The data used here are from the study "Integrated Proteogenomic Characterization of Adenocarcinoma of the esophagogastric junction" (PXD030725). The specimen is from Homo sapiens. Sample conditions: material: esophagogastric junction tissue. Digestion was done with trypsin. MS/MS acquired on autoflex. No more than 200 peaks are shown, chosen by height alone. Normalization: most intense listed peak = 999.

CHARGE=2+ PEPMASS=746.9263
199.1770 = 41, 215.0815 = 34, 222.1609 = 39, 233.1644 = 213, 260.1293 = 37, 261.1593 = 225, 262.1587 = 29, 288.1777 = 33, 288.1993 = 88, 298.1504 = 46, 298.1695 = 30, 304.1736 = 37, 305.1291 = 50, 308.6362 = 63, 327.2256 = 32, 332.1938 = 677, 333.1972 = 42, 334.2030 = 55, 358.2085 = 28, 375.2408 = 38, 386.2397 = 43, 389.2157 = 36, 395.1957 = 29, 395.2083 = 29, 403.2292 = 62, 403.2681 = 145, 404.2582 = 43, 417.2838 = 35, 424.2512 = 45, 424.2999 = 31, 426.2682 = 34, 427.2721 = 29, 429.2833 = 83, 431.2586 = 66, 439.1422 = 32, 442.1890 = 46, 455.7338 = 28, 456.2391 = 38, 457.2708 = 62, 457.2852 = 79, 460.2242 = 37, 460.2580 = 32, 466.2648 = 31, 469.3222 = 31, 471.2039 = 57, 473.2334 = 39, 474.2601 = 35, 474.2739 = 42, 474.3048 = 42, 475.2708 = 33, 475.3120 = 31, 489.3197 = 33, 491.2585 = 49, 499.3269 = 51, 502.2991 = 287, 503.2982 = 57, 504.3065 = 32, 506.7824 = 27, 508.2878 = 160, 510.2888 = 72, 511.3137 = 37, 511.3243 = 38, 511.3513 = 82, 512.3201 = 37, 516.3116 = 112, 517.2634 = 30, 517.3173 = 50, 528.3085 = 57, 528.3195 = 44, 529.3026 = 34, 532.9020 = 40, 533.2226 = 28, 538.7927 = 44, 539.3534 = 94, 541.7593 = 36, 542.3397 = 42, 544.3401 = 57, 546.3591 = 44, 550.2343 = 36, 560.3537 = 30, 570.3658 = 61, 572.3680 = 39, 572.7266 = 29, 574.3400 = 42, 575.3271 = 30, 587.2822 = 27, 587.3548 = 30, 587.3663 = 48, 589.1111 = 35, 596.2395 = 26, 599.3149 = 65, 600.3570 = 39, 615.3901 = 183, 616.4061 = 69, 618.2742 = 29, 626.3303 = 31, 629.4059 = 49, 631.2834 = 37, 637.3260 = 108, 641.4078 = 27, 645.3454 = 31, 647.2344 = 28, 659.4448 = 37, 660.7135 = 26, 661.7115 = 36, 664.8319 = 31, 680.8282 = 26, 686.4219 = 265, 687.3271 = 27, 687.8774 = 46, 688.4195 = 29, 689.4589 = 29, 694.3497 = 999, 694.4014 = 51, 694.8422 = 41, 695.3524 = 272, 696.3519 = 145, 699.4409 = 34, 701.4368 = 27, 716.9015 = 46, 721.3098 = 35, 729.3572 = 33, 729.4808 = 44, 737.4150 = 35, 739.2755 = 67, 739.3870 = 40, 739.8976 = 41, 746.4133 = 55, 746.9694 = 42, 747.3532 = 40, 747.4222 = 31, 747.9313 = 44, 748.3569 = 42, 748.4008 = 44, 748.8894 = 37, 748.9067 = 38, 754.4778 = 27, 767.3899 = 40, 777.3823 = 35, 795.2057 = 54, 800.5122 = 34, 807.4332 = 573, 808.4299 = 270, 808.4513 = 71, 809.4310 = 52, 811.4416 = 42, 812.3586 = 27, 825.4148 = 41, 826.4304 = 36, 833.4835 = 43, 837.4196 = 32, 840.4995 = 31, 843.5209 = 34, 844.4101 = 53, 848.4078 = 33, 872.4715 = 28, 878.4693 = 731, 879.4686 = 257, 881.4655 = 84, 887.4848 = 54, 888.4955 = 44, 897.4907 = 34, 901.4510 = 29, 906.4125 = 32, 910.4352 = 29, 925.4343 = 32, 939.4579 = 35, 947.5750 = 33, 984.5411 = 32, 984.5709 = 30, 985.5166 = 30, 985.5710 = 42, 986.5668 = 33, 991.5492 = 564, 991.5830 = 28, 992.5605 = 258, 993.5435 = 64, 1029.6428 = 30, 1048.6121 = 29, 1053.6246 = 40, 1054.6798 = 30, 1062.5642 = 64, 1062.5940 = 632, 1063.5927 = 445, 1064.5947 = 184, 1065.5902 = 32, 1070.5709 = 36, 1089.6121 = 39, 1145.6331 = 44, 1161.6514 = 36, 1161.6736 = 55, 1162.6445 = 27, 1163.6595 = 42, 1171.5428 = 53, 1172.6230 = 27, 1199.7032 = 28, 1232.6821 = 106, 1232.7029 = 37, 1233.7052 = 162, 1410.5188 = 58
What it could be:
#1 FLAVALALGELGYR, 0.99
Monoisotopic mass: 1491.8449 Da
Intensity explained: 54%
Backbone bonds with an ion: 10 of 13
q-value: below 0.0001
Source protein: Nicotinate phosphoribosyltransferase (NAPRT, Q6XQN6)
Protein positions: 300-313
Taxon: Homo sapiens
Peptide ends: one end was not made by the enzyme
Order not fixed by the main ion series: F1-L2, G12-R14
Annotated peaks:
| m/z | ion |
|---|---|
| 694.3497 | y6 |
| 878.4693 | y8 |
| 332.1938 | b3 |
| 1062.5940 | y10 |
| 807.4332 | y7 |
| 991.5492 | y9 |
| 1063.5927 | y10 13C |
| 502.2991 | b5 |
| 695.3524 | y6 13C |
| 808.4299 | y7 13C |
| 686.4219 | b7 |
| 992.5605 | y9 13C |
| 879.4686 | y8 13C |
| 261.1593 | b2 |
| 233.1644 | a2 |
| 1064.5947 | y10 13C2 |
| 615.3901 | b6 |
| 508.2878 | y4 |
| 696.3519 | y6 13C2 |
| 403.2681 | a4 |
| 637.3260 | y5 |
| 431.2586 | b4 |
| 503.2982 | b5 13C |
| 1161.6736 | y11 |
| 809.4310 | y7 13C2 |
| 491.2585 | y4-NH3 |
| 333.1972 | b3 13C |
| 985.5710 | b10 |
| 474.3048 | a5 |
| 1232.7029 | y12 |
| 986.5668 | b10 13C |
| 1065.5902 | y10 13C3 |
| 504.3065 | b5 13C2 |
| 395.2083 | y3 |